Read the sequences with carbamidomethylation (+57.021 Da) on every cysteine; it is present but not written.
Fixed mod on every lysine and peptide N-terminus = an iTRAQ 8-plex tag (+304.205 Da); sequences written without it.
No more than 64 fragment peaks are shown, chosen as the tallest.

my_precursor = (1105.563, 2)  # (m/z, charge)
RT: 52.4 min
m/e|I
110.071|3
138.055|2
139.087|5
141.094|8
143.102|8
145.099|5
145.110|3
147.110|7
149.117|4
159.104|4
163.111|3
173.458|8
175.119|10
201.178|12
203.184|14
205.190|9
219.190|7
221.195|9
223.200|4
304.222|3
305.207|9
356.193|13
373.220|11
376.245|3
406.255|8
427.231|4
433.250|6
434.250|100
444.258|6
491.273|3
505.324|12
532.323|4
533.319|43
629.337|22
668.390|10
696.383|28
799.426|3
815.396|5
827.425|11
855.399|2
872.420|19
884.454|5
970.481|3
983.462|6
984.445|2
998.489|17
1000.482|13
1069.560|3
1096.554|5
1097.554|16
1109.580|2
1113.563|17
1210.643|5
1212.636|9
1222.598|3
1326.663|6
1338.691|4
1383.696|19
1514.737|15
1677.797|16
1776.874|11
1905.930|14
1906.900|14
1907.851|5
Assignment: EVYMGNVLQGGEGQAPTR
Probability correct: 99%
PTMs: only the fixed ones | Elemental formula: C87[13C]7H152N27[15N]O31S | Matched intensity: 72% | Bond coverage: 14 of 17 | Organism: Sus scrofa | Neutral mass: 2209.111 Da
Fragment matches: 175.119 -> y1 | 356.193 -> y3-NH3 | 373.220 -> y3 | 406.255 -> a1 | 427.231 -> y4-NH3 | 434.250 -> b1 | 444.258 -> y4 | 505.324 -> a2 | 533.319 -> b2 | 629.337 -> y6 | 668.390 -> a3 | 696.383 -> b3 | 799.426 -> a4 | 815.396 -> y8 | 827.425 -> b4 | 855.399 -> y9-NH3 | 872.420 -> y9 | 884.454 -> b5 | 983.462 -> y10-NH3 | 998.489 -> b6 | 1000.482 -> y10 | 1069.560 -> a7 | 1096.554 -> p-H2O++ | 1097.554 -> b7 | 1113.563 -> y11 | 1210.643 -> b8 | 1212.636 -> y12 | 1326.663 -> y13 | 1338.691 -> b9 | 1383.696 -> y14 | 1514.737 -> y15 | 1677.797 -> y16 | 1776.874 -> y17

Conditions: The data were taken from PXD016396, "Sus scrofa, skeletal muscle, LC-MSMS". Species of origin: Sus scrofa domesticus. The sample: run type: fraction series; strain: Duroc x Landrace x Large White crossbred; material: longissimus dorsi skeletal muscle; multiplexed diets: control (1.31% lysine), lysine deficiency (0.83% lysine), lysine rescue, pooled reference; fraction: 14. Digestion was done with trypsin. Acquired on Orbitrap Fusion with HCD.